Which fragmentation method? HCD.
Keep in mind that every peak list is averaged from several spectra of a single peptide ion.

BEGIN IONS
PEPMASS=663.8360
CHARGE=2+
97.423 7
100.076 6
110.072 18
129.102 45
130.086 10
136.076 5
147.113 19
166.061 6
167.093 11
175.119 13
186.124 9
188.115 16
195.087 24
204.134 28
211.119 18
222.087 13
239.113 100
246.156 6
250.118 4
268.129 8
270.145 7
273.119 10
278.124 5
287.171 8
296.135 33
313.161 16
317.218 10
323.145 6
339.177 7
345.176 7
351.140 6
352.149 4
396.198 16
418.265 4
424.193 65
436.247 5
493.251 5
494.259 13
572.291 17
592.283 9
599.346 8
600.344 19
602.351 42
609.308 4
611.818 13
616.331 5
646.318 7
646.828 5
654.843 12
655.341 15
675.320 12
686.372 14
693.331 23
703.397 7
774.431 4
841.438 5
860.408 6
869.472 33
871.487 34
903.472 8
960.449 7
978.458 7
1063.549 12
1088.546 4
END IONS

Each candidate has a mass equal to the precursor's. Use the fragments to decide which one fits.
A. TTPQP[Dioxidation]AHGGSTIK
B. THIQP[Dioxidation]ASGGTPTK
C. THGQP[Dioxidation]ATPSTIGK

THGQP[Dioxidation]ATPSTIGK, choice C. Counting the matched b and y ions gives 1 for A, 4 for B and 12 for C.

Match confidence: 0.99
Ion assignments: y1 = 147.113; y2 = 204.134; y3 = 317.218; y4 = 418.265; y6 = 602.351; y7 = 703.397; y8 = 774.431; y9 = 903.472; y11 = 1088.546; b2 = 239.113; b3 = 296.135; b4 = 424.193; y1-H2O = 129.102; y1-NH3 = 130.086; y2-H2O = 186.124; y7-NH3 = 686.372; b3-H2O = 278.124; a2 = 211.119; a4 = 396.198; int(HG-CO) = 167.093; int(HG) = 195.087; int(ATP) = 270.145; int(HGQ) = 323.145; Imm-H = 110.072